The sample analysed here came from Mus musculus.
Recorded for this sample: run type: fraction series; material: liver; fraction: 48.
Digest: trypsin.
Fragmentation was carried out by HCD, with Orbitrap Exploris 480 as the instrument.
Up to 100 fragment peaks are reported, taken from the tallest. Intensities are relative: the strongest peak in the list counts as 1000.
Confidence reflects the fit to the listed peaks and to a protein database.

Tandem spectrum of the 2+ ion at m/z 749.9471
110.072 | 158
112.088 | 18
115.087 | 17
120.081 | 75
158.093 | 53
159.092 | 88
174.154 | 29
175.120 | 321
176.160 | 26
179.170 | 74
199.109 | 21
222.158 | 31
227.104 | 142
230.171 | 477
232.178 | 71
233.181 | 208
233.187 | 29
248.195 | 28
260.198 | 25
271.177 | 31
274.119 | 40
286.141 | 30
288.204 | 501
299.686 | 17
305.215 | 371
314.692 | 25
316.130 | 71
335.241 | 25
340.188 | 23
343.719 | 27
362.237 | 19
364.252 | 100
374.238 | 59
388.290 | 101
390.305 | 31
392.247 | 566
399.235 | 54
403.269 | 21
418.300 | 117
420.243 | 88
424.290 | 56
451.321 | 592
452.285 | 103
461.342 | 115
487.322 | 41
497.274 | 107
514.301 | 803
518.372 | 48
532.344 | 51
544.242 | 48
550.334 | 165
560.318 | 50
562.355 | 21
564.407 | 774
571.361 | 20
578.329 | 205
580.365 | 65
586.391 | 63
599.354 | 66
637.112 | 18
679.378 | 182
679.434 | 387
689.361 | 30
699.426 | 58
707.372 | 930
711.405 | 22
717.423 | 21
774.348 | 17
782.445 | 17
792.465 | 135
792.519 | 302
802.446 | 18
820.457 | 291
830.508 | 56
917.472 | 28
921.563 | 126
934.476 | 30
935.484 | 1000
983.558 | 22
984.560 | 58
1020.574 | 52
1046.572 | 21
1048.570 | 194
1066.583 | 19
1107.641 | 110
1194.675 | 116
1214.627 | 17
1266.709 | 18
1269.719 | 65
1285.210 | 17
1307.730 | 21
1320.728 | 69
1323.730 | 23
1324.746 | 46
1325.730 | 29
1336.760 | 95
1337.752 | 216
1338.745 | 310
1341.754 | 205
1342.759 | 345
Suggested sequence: [TMTpro]-SWEIDLK[TMTpro] [99%]
Mods: a TMTpro tag on the N-terminus and a TMTpro tag on K7
Formula: C57[13C]14H113N11[15N]4O19
Calculated monoisotopic mass: 1497.8688 Da
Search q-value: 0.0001
Species: Mus musculus
Order not fixed by the main ion series: none
Interpreted peaks:
mz,ion
935.484,b5
707.372,b3
564.407,y2
451.321,y1
392.247,b1
679.434,y3
305.215,tag ion
792.519,y4
820.457,b4
578.329,b2
1048.570,b6
679.378,a3
550.334,a2
792.465,a4
921.563,y5
1107.641,y6
364.252,a1
159.092,Imm-W
316.130,WE internal
1020.574,a6
560.318,b2-H2O
544.242,WEID internal
689.361,b3-H2O
917.472,b5-H2O
802.446,b4-H2O